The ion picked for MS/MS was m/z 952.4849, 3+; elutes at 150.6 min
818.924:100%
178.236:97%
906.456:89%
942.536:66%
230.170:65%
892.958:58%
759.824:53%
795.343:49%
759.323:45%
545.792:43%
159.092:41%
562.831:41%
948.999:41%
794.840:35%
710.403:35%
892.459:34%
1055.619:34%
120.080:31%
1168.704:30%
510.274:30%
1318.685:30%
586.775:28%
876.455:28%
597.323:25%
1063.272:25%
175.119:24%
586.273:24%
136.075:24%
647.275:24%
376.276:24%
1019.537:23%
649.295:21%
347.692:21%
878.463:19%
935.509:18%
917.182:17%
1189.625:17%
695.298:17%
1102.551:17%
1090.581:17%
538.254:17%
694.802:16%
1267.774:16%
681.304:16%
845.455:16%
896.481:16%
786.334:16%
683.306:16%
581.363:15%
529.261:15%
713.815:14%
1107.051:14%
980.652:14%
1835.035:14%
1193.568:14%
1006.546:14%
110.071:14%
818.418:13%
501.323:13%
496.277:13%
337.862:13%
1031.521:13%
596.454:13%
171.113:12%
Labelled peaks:
175.119	y(1)
942.536	y(8)
1055.619	y(9)
1168.704	y(10)
1267.774	y(11)
581.363	b(3)
710.403	b(4)
896.481	b(5)
586.273	b(7)++
694.802	b(9)++
759.323	b(10)++
794.840	b(11)++
878.463	b(5)-H2O
110.071	Imm-H
159.092	Imm-W
230.170	whole tag
586.775	b(7)++ 13C
695.298	b(9)++ 13C
759.824	b(10)++ 13C
795.343	b(11)++ 13C
ID: (tmt)-TLHEWC(cam)DGC(cam)EAVLLGIEQQVLR - confident
Error: +0.7 ppm
Matched intensity: 36%
Bond coverage: 11 of 21
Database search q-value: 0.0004
Protein match: PCI domain-containing protein (COPS7B, A0ABI7ZFP6)
Location: 173-194
Protein's organism: Felis catus
Measured neutral mass: 2854.433 Da

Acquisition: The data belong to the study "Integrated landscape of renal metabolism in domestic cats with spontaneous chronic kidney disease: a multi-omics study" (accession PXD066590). Taxon: Felis catus. Conditions of this sample: material: kidney medulla. Protease: trypsin. Spectrometer: Orbitrap Fusion Lumos.